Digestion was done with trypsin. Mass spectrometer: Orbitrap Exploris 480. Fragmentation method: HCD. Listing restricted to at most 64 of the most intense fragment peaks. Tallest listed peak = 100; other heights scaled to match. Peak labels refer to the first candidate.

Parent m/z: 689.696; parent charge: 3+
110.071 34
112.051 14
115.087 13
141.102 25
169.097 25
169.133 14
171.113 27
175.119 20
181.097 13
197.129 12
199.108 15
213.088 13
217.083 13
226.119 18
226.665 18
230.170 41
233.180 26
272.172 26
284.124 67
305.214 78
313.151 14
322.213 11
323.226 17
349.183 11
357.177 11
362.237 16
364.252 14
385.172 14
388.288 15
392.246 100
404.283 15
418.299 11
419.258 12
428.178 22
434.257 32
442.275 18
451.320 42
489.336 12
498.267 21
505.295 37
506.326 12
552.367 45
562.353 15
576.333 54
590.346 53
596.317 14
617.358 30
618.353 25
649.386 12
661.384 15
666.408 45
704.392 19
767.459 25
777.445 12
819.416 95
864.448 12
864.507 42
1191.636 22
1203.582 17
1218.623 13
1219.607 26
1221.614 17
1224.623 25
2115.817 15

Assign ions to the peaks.
* 451.320 = y1
* 552.367 = y2
* 666.408 = y3
* 767.459 = y4
* 864.507 = y5
* 392.246 = b1
* 617.358 = b3
* 704.392 = b4
* 819.416 = b5
* 1203.582 = b9
* 649.386 = y3-NH3
* 364.252 = a1
* 284.124 = internal DPA
* 313.151 = internal PQS
* 385.172 = internal PADT
* 428.178 = internal PQSD
* 305.214 = cleaved tag

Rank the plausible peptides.
1. [TMTpro]-SPQSDPADTPTNTK[TMTpro] (confident, 99%)

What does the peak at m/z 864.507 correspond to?
Assignment for m/z 864.507: y5, i.e. the last 5 residues (PTNTK), charge 1+.